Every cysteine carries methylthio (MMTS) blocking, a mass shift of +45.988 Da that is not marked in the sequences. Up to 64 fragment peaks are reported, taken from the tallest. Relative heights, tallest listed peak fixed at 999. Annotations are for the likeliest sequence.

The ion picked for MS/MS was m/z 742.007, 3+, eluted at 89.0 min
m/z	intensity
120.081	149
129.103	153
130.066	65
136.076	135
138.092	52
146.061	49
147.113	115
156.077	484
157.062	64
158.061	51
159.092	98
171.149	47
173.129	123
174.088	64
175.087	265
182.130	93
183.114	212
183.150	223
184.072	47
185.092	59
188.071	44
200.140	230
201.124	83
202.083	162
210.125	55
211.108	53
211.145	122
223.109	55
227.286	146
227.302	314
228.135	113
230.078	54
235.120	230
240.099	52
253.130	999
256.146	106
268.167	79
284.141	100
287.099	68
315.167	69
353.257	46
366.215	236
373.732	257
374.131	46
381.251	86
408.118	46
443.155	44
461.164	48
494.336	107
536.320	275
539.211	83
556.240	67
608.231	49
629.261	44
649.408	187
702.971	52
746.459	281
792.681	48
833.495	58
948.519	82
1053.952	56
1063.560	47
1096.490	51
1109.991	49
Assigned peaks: [(156.077, "y1 +H"), (253.130, "y2 +P"), (366.215, "y3 +L"), (536.320, "y5 +GI"), (649.408, "y6 +L"), (746.459, "y7 +P"), (373.732, "y7 2+"), (833.495, "y8 +S"), (948.519, "y9 +D"), (287.099, "b3 +GDN"), (374.131, "b4 +S"), (461.164, "b5 +S"), (235.120, "y2-H2O"), (443.155, "b5-H2O"), (556.240, "b6-H2O"), (268.167, "internal PLG"), (315.167, "internal LSN"), (381.251, "internal PLGI"), (494.336, "internal PLGIL")]
Peptide call: GDNSSLSNTGNNDDSPLGILPH [high]
Modifications: none; Matched intensity: 46%; Cleavages seen: 11 of 21; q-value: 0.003; Order taken from the database: G1-N3, L6-D13, G18-I19

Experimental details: Source species: Arabidopsis thaliana. Recorded for this sample: strain: Col-0; material: seedlings, 7-day-old; extract: streptavidin pull-down of biotinylated proteins, on-bead trypsin digest. The sample was digested using trypsin. Instrument: Orbitrap Exploris 480; fragmentation: HCD.